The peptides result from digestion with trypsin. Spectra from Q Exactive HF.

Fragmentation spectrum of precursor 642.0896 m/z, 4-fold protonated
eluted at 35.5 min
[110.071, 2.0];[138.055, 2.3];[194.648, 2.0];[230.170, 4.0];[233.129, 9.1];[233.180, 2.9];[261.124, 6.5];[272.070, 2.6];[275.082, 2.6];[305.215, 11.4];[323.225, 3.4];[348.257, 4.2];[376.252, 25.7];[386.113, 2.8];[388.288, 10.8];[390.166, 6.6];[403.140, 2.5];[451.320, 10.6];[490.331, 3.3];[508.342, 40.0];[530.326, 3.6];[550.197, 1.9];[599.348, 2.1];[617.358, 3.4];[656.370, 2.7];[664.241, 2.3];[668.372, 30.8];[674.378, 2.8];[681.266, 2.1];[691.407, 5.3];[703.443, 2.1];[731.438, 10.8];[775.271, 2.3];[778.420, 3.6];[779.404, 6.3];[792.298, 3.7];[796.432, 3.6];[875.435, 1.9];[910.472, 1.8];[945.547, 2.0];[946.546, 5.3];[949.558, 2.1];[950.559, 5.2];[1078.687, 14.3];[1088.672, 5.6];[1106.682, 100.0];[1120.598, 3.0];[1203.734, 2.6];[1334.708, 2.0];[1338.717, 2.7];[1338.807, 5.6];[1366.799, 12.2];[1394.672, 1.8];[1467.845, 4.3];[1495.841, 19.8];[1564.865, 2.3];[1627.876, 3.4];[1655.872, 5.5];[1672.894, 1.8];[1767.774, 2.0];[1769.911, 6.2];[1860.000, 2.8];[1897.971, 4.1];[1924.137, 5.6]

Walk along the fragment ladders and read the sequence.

Precursor m/z 642.0896 at 4+ works out to 2564.329 Da neutral mass.

y ions in order from the C-terminus, measured from water plus a proton (19.018):
y1 451.320: +432.302 = K(+304.21)
y2 508.342: +57.022 = G
y3 668.372: +160.030 = C(+57.02)
y4 796.432: +128.060 = Q
y5 910.472: +114.040 = N
End of the y ladder to MH+: 1654.86 = a stretch that the mass alone does not identify

b ions read from the N-terminal end; the starting point is a proton (1.007):
b1 376.252: +375.245 = A with the terminal +304.21
b3 530.326: +154.074 = maybe G + P; order not shown
b4 617.358: +87.032 = S
b5 674.378: +57.020 = G
b6 1106.682: +432.304 = K(+304.21)
b7 1203.734: +97.052 = P
b8 1366.799: +163.065 = Y
b9 1495.841: +129.042 = E
b10 1655.872: +160.031 = C(+57.02)
b11 1769.911: +114.039 = N
b12 1897.971: +128.060 = Q
Beyond the last b ion, up to the whole peptide (MH+, less water): 649.36 = a stretch that the mass alone does not identify

Together the steps give (tmtpro)-A[gap 154.074]SGK(tmtpro)PYEC(cam)NQC(cam)GK(tmtpro), with each open stretch written as its mass.

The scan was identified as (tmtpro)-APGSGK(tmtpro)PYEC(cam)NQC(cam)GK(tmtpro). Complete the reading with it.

154.074: PG, 154.074 by calculation
Peptide mass: 2564.330 Da (calculated).

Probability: 0.99
Explained peaks: internal-PY-CO (233.129), internal-PY (261.124), internal-C(cam)N (275.082), intact tag (305.215), a1 (348.257), b1 (376.252), internal-PYE (390.166), internal-C(cam)NQ (403.140), y1 (451.320), y2-H2O (490.331), y2 (508.342), b3 (530.326), internal-PYEC(cam) (550.197), b4-H2O (599.348), b4 (617.358), b5-H2O (656.370), internal-PYEC(cam)N (664.241), y3 (668.372), b5 (674.378), internal-PGSGK(tmtpro) (731.438), y4-H2O (778.420), y4-NH3 (779.404), internal-PYEC(cam)NQ (792.298), y4 (796.432), y5 (910.472), a6 (1078.687), b6-H2O (1088.672), b6 (1106.682), b7 (1203.734), a8 (1338.807), b8 (1366.799), a9 (1467.845), b9 (1495.841), a10 (1627.876), b10 (1655.872), b11 (1769.911), b12 (1897.971)